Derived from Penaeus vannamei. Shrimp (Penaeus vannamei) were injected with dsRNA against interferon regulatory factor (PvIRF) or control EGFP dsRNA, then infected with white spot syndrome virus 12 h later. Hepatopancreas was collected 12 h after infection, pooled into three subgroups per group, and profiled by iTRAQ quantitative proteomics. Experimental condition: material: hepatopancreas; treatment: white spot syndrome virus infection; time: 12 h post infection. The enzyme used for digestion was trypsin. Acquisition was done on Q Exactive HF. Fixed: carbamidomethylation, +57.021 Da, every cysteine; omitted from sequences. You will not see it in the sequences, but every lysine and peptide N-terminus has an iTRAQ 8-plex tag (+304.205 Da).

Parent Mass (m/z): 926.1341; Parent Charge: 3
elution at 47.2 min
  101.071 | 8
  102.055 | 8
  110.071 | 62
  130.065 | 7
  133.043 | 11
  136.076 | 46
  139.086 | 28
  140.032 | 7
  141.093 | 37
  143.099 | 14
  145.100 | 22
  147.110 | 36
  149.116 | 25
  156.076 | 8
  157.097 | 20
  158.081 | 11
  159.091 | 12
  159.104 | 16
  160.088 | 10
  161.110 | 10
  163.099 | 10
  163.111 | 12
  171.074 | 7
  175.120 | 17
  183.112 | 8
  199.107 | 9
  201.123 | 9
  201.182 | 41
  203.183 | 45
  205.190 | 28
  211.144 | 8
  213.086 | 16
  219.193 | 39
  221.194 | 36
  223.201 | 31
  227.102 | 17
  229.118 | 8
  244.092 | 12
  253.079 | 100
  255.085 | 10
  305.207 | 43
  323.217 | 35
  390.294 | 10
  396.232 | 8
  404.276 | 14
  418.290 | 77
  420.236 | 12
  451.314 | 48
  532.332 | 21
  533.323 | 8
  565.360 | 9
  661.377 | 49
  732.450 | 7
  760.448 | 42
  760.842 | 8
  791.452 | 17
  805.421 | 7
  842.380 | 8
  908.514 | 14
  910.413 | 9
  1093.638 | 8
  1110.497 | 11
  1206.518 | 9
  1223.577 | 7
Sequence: TCTQDAEICHYLEEGLTK
Match confidence: 90%
Modified residues: only the fixed ones | Chemical formula: C104[13C]14H190N30[15N]2O40S2 | Error: +4.9 ppm | Cleavages seen: 6 of 17 | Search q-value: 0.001 | Protein match: Putative ferritin light-chain subunit (C7M84_023354, A0A3R7MQT1) | Protein's organism: Penaeus vannamei | Observed mass: 2775.380 Da | Stretches of unproven order: T1-D5, A6-E7, C9-H10, L12-T17
Annotated peaks:
451.31: y1
1093.64: y7
910.41: b5
1110.50: b7
1223.58: b8
760.84: b10++
842.38: b11++
101.07: Q immonium
102.06: E immonium
110.07: H immonium
133.04: C(cam) immonium
136.08: Y immonium